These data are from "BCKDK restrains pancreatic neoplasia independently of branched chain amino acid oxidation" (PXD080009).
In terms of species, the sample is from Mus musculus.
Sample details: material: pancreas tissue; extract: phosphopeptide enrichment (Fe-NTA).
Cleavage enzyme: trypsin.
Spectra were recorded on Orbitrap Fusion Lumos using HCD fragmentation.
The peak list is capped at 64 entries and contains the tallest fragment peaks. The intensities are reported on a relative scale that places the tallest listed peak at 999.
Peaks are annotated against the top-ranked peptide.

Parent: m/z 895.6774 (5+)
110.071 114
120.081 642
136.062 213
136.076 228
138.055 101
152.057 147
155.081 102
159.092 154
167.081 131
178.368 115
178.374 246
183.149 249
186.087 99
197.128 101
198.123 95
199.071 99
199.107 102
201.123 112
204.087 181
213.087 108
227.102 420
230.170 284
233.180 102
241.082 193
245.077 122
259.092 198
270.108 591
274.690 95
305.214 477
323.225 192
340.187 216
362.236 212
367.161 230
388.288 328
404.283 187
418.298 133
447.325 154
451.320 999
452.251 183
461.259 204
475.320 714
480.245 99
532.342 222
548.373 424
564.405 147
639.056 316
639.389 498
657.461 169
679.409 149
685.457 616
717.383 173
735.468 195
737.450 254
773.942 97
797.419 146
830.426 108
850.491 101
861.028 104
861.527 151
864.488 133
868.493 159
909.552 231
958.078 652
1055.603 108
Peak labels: {"internal-PGD": 270.108, "tag ion": 305.214, "internal-PEL": 340.187, "b1": 362.236, "internal-PGDP": 367.161, "a2": 447.325, "y1": 451.320, "b2": 475.320, "internal-PGDPL": 480.245, "y2": 564.405, "a4": 657.461, "b4": 685.457, "y4": 735.468, "b8": 1055.603}
Peptide: (+304.21)-GIPLPTGDT(+79.97)S(+79.97)PEPELLPGDPLPPPK(+304.21)EVINGNIK(+304.21) [toss-up, 50%]; (+304.21)-GIPLPT(+79.97)GDTS(+79.97)PEPELLPGDPLPPPK(+304.21)EVINGNIK(+304.21) [long shot, 10%]
Measured neutral mass: 4473.351 Da